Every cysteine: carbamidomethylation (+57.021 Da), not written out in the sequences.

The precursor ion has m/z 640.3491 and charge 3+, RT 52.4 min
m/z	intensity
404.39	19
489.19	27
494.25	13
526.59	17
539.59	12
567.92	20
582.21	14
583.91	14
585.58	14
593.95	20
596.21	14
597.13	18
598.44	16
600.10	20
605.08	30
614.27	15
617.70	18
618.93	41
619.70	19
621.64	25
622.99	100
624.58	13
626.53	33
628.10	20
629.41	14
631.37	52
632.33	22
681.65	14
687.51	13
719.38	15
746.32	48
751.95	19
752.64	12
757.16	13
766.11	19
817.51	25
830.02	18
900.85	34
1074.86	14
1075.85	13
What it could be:
  M[Oxidation]NKNELVSAVAEKAGLTK (90%)
Modifications: oxidation on M1 | Chemical formula: C81H143N23O28S | Calculated mass: 1918.0194 Da | Share of listed intensity explained: 13% | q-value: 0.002 | Observed mass: 1918.025 Da | Residues whose order the peaks leave open: M1-S8, A9-V10, A11-K13, A14-K18
Marked peaks: 489.19 y5, 817.51 y8 +AEK, 494.25 y10^2 +AV, 746.32 y7 or b6

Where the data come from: Protein digestion was performed with trypsin. The instrument in this experiment was LTQ Orbitrap Elite. Fragment m/z values are accurate only to about 0.5.